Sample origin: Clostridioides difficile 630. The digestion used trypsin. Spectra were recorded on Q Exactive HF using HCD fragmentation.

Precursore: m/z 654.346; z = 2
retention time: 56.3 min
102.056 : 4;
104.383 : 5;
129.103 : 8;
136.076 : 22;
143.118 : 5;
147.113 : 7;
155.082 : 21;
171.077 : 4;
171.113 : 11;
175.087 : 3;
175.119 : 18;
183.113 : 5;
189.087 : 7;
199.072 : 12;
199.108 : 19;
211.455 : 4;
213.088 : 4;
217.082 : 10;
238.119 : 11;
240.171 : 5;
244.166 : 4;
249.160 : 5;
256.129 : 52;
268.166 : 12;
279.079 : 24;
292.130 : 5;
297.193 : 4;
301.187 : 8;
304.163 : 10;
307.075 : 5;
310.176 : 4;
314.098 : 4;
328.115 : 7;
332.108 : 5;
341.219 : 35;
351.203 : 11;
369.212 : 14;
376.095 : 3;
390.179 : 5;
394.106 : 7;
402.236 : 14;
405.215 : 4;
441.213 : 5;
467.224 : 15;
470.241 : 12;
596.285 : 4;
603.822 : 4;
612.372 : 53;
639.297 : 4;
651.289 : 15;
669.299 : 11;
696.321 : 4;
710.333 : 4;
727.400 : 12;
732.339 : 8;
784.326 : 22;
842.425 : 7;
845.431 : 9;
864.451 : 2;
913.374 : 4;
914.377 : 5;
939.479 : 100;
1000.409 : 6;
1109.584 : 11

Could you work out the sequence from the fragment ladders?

The precursor ion at m/z 654.346 carries charge 2+, so its neutral mass is 1306.677 Da.

y series from the C-terminal end, starting value H2O + H+ (19.018):
y1 147.113: +128.095 = K
y2 244.166: +97.053 = P
y3 301.187: +57.021 = G
y4 402.236: +101.049 = T
y6 612.372: +210.136 = a gap that may be L/I + P (this step gives no order)
y7 727.400: +115.028 = D
y8 842.425: +115.025 = D
y9 939.479: +97.054 = P
y11 1109.584: +170.105 = a gap that may be A + V, or G + L/I (this step gives no order)
Intact peptide (MH+) less the final y ion: 198.10 = a gap that may be P + T (this step gives no order)

b series, read from the N-terminus, starting from a proton (1.007):
b2 199.108: +198.101 = a gap that may be P + T (this step gives no order)
b3 256.129: +57.021 = G
b4 369.212: +113.083 = L/I
b ion 696.321: +327.109 = a gap, left open

From these steps alone: [198.101 Da]GLPDD[210.136 Da]TGPK. Any L could be I.

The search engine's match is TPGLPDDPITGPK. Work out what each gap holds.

- TP: calculated 198.100, observed 198.101
- PI: calculated 210.137, observed 210.136
The peptide's calculated mass is 1306.677 Da.

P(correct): 99%
Annotated peaks: y1-H2O 129.10; y1 147.11; internal PG 155.08; a2 171.11; b2 199.11; internal PD 213.09; b3-H2O 238.12; y2 244.17; b3 256.13; internal PGL 268.17; y3 301.19; internal PDD 328.12; a4 341.22; b4-H2O 351.20; b4 369.21; y4 402.24; y9(2+) 470.24; y12(2+) 603.82; y6 612.37; internal PDDPIT 639.30; b7 696.32; y7 727.40; y8 842.43; y9 939.48; y11 1109.58